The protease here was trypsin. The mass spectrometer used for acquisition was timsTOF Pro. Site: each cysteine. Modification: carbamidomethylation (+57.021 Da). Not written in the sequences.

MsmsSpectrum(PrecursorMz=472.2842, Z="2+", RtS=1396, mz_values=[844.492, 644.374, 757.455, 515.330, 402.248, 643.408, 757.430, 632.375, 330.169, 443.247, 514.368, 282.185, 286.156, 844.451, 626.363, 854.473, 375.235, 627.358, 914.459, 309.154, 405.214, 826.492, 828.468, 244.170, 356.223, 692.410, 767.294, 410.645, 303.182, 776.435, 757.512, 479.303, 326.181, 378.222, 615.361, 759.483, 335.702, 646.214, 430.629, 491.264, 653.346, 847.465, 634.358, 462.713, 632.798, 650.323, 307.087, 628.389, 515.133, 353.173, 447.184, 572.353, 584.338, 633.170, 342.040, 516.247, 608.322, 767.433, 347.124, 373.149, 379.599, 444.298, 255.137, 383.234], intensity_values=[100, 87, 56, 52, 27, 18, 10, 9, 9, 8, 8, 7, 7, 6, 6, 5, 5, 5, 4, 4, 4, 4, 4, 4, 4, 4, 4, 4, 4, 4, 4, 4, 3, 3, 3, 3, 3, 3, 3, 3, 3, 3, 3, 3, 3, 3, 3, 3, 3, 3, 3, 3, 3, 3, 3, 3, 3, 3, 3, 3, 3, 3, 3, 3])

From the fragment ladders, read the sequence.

Precursor: m/z 472.2842; charge: 2+; neutral mass: 942.554 Da.

The y series is read from the C-terminus and starts from water plus a proton (19.018):
y2 303.182: +284.164 = a gap, perhaps Q + R
y3 402.248: +99.066 = V
y4 515.330: +113.082 = L/I
y5 644.374: +129.044 = E
y6 757.455: +113.081 = L/I
y7 844.492: +87.037 = S
The gap from the last y ion to the whole peptide (MH+) is 99.07, which corresponds to V

Together the steps give VSLELV{284.164}, with each open stretch written as its mass. L = Leu or Ile.

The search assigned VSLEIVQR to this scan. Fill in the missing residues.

QR weighs 284.160, for the gap of 284.164.
Its calculated mass is 942.550 Da, and the precursor gives 942.554.

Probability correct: 99%
Peak assignments: 282.185 is b3-H2O | 286.156 is y2-NH3 | 303.182 is y2 | 330.169 is int SLE | 402.248 is y3 | 515.330 is y4 | 626.363 is y5-H2O | 644.374 is y5 | 757.455 is y6 | 844.492 is y7